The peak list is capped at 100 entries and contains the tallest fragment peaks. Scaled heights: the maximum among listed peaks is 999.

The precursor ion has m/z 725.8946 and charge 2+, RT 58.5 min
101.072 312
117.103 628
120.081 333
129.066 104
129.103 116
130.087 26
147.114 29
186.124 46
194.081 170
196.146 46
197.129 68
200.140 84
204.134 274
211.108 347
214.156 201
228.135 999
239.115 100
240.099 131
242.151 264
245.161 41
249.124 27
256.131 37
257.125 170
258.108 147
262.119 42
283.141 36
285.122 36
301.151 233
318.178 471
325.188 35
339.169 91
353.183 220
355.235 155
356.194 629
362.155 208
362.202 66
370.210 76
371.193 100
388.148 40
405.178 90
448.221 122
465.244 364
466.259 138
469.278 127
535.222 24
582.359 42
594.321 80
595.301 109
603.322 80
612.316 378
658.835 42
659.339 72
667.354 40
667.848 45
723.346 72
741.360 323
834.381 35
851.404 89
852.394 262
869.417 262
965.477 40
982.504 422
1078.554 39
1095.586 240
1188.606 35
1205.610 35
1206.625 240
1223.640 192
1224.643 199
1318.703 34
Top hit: VQQLLQEFFNGK
Confidence: 99%
Mods: none; Chemical formula: C67H103N17O19; Backbone bonds with an ion: 10 of 11; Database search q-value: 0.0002; Protein's organism: Dictyostelium discoideum; Measured neutral mass: 1449.775 Da; Residues whose order the peaks leave open: V1-Q2
Ion assignments:
101.072 → Q immonium
120.081 → F immonium
129.103 → y1-H2O
130.087 → y1-NH3
147.114 → y1
186.124 → y2-H2O
200.140 → a2
204.134 → y2
211.108 → b2-NH3
214.156 → internal-QL-CO
228.135 → b2
240.099 → internal-QE-H2O
242.151 → internal-QL
257.125 → internal-QQ
258.108 → internal-QE
262.119 → internal-FN
301.151 → y3-NH3
318.178 → y3
339.169 → b3-NH3
353.183 → internal-LQE-H2O
355.235 → internal-QLL
356.194 → b3
370.210 → internal-QQL
371.193 → internal-LQE
405.178 → internal-QEF
448.221 → y4-NH3
465.244 → y4
469.278 → b4
582.359 → b5
603.322 → y10-H2O++
612.316 → y5
667.354 → y11-H2O++
667.848 → y11-NH3++
723.346 → y6-H2O
741.360 → y6
851.404 → y7-H2O
852.394 → y7-NH3
869.417 → y7
965.477 → y8-NH3
982.504 → y8
1078.554 → y9-NH3
1095.586 → y9
1206.625 → y10-NH3
1223.640 → y10
1224.643 → y10 isotope

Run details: The sample was obtained from Dictyostelium discoideum. The digest was prepared with trypsin. Recorded with HCD fragmentation (instrument: Q Exactive).